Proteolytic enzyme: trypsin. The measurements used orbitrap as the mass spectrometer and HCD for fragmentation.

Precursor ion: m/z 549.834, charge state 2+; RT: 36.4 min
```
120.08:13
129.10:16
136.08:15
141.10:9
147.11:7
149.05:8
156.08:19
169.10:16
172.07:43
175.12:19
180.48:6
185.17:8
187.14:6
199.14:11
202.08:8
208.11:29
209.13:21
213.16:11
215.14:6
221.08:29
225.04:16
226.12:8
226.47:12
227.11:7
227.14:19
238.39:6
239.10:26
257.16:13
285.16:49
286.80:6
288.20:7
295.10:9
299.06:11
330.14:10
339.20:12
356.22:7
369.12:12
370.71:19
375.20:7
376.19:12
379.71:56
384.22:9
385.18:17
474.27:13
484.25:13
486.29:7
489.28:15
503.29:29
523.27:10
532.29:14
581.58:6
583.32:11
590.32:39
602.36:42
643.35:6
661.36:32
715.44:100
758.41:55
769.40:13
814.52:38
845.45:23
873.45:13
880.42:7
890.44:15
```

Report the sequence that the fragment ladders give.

The precursor has m/z 549.834 and charge 2+, which gives a neutral mass of 1097.653 Da.

y ions: C-terminus first, starting mass water plus a proton (19.018):
y1 175.12: +156.10 = R
y2 288.20: +113.08 = L/I
y4 503.29: +215.09 = a gap that could be N + T, or Q + S
y5 602.36: +99.07 = V
y6 715.44: +113.08 = L/I
y7 814.52: +99.08 = V
Delta (MH+ - last y): 284.14 = a gap that could be F + H, or Q + R

b ions: N-terminus first, starting mass one proton (1.007):
b2 172.07: +171.06 = a gap that could be G + N
b3 285.16: +113.09 = L/I
b4 384.22: +99.06 = V

Combined: <171.06>LVLV<215.09>LR. These steps give only the mass of each gap. Mass does not tell L from I, so L stands for either.

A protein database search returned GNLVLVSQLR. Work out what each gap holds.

GN accounts for the 171.06 gap (calc. 171.064).
SQ accounts for the 215.09 gap (calc. 215.091).
Total: 1097.656 Da calculated, 1097.653 Da from the precursor.

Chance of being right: 99%
What each peak is:
| m/z | ion |
|---|---|
| 175.12 | y_1+ +R |
| 288.20 | y_2+ +L |
| 503.29 | y_4+ +SQ |
| 602.36 | y_5+ +V |
| 715.44 | y_6+ +L |
| 814.52 | y_7+ +V |
| 172.07 | b_2+ +GN |
| 285.16 | b_3+ +L |
| 384.22 | b_4+ +V |
| 257.16 | a_3+ |